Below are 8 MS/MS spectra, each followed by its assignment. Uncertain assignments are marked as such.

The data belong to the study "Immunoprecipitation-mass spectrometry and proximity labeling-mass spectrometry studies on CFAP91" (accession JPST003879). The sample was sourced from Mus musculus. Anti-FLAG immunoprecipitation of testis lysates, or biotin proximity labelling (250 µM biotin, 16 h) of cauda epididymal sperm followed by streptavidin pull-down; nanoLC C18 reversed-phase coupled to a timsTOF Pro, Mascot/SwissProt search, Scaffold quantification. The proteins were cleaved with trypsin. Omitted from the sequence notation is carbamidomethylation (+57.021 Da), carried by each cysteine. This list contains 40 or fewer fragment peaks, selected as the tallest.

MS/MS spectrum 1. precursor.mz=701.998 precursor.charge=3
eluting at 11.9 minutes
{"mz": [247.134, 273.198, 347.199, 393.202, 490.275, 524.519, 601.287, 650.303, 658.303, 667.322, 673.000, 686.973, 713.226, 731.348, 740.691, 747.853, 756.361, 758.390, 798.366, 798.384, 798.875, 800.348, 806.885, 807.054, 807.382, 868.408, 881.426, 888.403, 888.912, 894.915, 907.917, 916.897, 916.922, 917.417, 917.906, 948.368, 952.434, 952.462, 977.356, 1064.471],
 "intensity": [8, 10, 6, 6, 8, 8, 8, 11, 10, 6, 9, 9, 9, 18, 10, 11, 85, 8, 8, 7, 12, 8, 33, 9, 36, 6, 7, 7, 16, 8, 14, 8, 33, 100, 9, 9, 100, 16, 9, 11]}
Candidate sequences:
1. SLAGYTPVNHFWDQSEPR (prob. 90%)
Theoretical neutral mass: 2102.9810 Da
Species: Mus musculus
Precursor neutral mass: 2102.972 Da
Labelled peaks: y9++ at 601.287 | y10++ at 658.303 | y6+ at 731.348 | y12-NH3++ at 747.853 | y12++ at 756.361 | y13-NH3++ at 798.366 | y13-NH3++ 13C at 798.875 | y13++ at 806.885 | y13++ 13C at 807.382 | y14++ at 888.403 | b16-H2O++ at 907.917 | b16++ at 916.922 | y7+ at 917.417 | y16++ at 952.434 | y8+ at 1064.471

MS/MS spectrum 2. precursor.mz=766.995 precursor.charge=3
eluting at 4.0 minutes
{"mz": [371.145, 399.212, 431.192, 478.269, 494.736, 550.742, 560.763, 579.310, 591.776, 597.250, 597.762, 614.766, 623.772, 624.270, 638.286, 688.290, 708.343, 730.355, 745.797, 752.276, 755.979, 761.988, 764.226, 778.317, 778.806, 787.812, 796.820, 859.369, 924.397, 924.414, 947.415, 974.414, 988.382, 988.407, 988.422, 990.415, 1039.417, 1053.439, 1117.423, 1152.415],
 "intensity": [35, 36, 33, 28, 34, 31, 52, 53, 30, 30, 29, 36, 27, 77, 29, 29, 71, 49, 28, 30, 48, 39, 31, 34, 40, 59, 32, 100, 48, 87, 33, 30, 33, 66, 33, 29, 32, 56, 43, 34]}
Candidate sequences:
1. SVEREEEEEEEDTETTETK (prob. 90%)
Theoretical neutral mass: 2297.9507 Da
Species: Mus musculus
Precursor neutral mass: 2297.963 Da
Labelled peaks: b11++ at 688.290 | y6+ at 708.343 | b12++ at 745.797 | b13-NH3++ at 787.812 | b7+ at 859.369 | y8+ at 924.414 | b8+ at 988.422 | y9+ at 1053.439

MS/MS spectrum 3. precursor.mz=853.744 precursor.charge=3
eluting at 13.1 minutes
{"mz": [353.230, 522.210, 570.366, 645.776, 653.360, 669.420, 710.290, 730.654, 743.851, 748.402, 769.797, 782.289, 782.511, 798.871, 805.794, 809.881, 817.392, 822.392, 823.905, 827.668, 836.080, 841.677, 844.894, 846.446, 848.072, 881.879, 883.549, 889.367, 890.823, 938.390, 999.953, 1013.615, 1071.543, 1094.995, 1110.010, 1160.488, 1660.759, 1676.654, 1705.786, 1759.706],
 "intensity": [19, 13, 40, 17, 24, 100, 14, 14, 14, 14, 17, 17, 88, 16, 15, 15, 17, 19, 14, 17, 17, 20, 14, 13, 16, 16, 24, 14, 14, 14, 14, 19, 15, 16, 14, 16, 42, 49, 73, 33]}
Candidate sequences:
1. LTDTERGEEEEEEETLVNIVPK (prob. 60%)
Precursor neutral mass: 2558.210 Da
Labelled peaks: y6+ at 669.420 | y7+ at 782.511 | precursor-NH3+++ at 848.072 | y8+ at 883.549 | b15++ at 889.367 | b10+ at 1160.488 | b14+ at 1676.654 | b15-H2O+ at 1759.706

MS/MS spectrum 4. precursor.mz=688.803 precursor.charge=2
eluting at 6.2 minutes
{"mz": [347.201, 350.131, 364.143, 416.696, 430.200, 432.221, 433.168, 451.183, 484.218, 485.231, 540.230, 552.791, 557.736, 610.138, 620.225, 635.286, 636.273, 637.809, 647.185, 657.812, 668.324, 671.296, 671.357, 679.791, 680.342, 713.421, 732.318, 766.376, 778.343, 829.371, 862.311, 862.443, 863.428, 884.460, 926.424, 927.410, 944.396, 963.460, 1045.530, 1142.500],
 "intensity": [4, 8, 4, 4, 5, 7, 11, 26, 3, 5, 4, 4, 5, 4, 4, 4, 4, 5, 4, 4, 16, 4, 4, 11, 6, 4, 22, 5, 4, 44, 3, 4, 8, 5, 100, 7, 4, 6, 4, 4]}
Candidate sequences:
1. SFDTPPPPM(ox)DEK (prob. 90%)
Theoretical neutral mass: 1375.5966 Da
Species: Mus musculus
Precursor neutral mass: 1375.591 Da
Labelled peaks: b3+ at 350.131 | b4-H2O+ at 433.168 | b4+ at 451.183 | y11-H2O++ at 636.273 | y6-CH4SO+ at 668.324 | precursor-H2O++ at 679.791 | y6+ at 732.318 | y7+ at 829.371 | y8+ at 926.424 | y10+ at 1142.500

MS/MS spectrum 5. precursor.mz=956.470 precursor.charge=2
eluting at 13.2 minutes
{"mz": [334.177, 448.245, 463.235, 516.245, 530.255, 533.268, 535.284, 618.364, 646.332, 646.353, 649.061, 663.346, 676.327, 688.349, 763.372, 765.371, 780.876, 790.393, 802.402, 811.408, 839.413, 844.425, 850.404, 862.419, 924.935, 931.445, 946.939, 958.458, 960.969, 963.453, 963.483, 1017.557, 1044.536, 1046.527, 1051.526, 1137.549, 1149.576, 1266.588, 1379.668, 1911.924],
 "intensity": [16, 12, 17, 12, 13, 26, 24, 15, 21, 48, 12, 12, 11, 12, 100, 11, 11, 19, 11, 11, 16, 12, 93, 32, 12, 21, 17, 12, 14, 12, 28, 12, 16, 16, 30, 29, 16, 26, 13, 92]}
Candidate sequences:
1. AYVQALESSLSPMSTTAR (prob. 99%)
Theoretical neutral mass: 1910.9408 Da
Species: Mus musculus
Precursor neutral mass: 1910.925 Da
Labelled peaks: b3+ at 334.177 | y4+ at 448.245 | b5-NH3+ at 516.245 | b5+ at 533.268 | y5+ at 535.284 | b6+ at 646.353 | y7+ at 763.372 | y15-H2O++ at 780.876 | y16++ at 839.413 | b8-H2O+ at 844.425 | y8+ at 850.404 | b8+ at 862.419 | b9-H2O+ at 931.445 | y9+ at 963.483 | b10-H2O+ at 1044.536 | y11+ at 1137.549 | b11+ at 1149.576 | y12+ at 1266.588 | y13+ at 1379.668 | precursor+ at 1911.924

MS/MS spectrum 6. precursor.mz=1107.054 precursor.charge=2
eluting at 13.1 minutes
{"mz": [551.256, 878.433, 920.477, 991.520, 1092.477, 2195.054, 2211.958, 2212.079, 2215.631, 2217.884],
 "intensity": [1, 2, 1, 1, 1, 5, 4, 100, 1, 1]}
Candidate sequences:
1. LGEHNIDVLEGGEQFIDAEK (prob. 60%)
Precursor neutral mass: 2212.093 Da
Labelled peaks: b5+ at 551.256 | b8+ at 878.433 | b9+ at 991.520

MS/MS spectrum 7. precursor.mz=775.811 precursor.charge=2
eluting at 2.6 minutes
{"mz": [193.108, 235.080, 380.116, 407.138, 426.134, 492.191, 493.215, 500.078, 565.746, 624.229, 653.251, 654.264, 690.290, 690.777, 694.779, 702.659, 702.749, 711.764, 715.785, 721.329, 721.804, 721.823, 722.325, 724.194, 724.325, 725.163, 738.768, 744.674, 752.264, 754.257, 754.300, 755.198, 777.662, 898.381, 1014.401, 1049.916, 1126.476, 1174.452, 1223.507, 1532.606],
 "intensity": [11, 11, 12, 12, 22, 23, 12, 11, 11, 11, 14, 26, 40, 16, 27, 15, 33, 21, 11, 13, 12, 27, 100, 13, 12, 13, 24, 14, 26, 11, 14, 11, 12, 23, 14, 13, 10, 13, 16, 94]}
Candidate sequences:
1. AVREDDEDEDDDK (prob. 50%)
Precursor neutral mass: 1549.607 Da
Labelled peaks: y4+ at 492.191 | b12++ at 702.749 | b10+ at 1174.452

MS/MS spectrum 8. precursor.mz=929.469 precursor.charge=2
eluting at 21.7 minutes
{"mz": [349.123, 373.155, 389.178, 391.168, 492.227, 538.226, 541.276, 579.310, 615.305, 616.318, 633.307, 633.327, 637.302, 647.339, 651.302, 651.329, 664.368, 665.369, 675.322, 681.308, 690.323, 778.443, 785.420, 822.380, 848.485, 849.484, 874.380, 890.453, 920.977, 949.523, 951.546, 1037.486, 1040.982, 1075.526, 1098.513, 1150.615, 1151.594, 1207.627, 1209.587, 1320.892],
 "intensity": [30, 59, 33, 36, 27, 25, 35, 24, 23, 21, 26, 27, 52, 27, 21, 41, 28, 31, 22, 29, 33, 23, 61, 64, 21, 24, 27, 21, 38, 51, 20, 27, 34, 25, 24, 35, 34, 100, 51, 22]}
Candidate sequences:
1. MSATFIGNSTAIQELFK (prob. 40%)
2. M(ox)AATFIGNSTAIQELFK (prob. 40%)
3. MASTFIGNSTAIQELFK (prob. 15%)
More than one sequence is compatible with the scan.
Precursor neutral mass: 1856.923 Da
Labelled peaks for the leading candidate: b4-H2O+ at 373.155 | b4+ at 391.168 | b5+ at 538.226 | b6-H2O+ at 633.307 | y5-NH3+ at 647.339 | b6+ at 651.329 | y5+ at 664.368 | b7-H2O+ at 690.323 | b8+ at 822.380 | y7+ at 848.485 | precursor-NH3++ at 920.977 | y8+ at 949.523 | y10+ at 1150.615 | y11+ at 1207.627